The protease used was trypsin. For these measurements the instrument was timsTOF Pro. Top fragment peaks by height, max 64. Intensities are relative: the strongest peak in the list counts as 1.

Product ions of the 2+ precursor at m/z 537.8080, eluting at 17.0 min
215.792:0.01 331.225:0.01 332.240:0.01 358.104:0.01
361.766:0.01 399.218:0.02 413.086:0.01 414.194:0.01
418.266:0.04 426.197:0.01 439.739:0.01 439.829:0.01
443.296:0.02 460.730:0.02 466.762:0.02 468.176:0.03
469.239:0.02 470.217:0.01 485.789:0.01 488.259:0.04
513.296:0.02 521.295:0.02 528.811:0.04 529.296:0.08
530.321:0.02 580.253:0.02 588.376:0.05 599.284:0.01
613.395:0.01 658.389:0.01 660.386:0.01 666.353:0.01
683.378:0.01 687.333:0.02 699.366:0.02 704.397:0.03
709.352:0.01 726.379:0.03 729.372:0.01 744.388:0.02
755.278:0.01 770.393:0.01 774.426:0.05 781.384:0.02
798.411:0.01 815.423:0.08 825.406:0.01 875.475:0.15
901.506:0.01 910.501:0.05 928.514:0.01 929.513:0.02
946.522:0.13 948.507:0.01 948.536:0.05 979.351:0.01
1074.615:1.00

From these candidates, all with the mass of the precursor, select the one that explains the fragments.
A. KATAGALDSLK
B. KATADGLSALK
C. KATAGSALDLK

B, sequence KATADGLSALK. Matched ions (b and y): 5 for A, 8 for B and 5 for C.

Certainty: high, 99%
Fragment ions:
m/z 399.218: b9-H2O 2+
m/z 418.266: y4
m/z 469.239: b5-H2O
m/z 470.217: b5-NH3
m/z 528.811: precursor-H2O 2+
m/z 529.296: precursor-NH3 2+
m/z 588.376: y6
m/z 726.379: b8-H2O
m/z 744.388: b8
m/z 774.426: y8
m/z 798.411: b9-NH3
m/z 815.423: b9
m/z 875.475: y9
m/z 910.501: b10-H2O
m/z 928.514: b10
m/z 946.522: y10
m/z 1074.615: precursor